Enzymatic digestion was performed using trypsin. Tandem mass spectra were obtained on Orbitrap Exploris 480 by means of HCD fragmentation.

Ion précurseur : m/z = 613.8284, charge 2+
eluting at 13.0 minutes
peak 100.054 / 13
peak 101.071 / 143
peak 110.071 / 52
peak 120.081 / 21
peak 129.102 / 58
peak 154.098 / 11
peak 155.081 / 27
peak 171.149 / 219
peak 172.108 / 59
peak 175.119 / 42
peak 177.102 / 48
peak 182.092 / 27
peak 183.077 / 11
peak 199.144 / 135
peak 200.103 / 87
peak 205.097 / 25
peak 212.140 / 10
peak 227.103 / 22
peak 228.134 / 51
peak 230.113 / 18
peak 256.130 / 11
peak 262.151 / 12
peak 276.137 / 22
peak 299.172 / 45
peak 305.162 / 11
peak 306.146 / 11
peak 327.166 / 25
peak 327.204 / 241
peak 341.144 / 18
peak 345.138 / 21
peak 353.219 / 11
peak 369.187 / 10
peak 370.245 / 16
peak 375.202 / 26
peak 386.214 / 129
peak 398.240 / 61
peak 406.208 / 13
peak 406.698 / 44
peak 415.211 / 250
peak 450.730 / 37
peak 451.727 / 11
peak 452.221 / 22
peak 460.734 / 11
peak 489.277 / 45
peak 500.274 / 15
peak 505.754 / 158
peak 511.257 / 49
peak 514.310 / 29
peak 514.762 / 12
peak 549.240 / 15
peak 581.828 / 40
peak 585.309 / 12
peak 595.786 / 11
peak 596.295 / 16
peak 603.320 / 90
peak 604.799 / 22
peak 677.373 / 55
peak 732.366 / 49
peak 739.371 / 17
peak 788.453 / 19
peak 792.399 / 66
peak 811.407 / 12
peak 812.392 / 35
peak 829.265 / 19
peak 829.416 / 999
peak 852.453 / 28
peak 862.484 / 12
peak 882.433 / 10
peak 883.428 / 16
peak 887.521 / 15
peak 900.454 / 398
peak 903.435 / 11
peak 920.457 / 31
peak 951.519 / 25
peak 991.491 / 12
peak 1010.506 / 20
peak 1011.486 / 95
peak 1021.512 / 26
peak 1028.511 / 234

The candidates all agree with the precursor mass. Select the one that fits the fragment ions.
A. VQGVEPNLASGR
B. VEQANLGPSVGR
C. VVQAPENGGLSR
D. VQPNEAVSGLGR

C
Matched b and y ions per candidate: 3 for A, 1 for B, 14 for C and 5 for D.

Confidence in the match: 99%
What each peak is:
- 101.071: imm. Q
- 171.149: a2
- 172.108: internal QA-CO
- 175.119: y1
- 199.144: b2
- 200.103: internal QA
- 227.103: internal PE
- 228.134: internal VQ
- 262.151: y2
- 299.172: internal VQA
- 327.204: b3
- 341.144: internal PEN
- 370.245: a4
- 398.240: b4
- 406.208: y8-H2O^2
- 406.698: y8-NH3^2
- 415.211: y8^2
- 450.730: y9^2
- 489.277: y5
- 505.754: y10-H2O^2
- 514.762: y10^2
- 585.309: y6-H2O
- 603.320: y6
- 732.366: y7
- 811.407: y8-H2O
- 812.392: y8-NH3
- 829.416: y8
- 883.428: y9-NH3
- 900.454: y9
- 1010.506: y10-H2O
- 1011.486: y10-NH3
- 1028.511: y10
Likely co-fragmented peptide: GFTQDYKPGGR, 2+, precursor 613.30. Ions: b2 205.097, b3 306.146, y4 386.214, y5 514.310, y6 677.373, y7 792.399, y8 920.457, y9 1021.512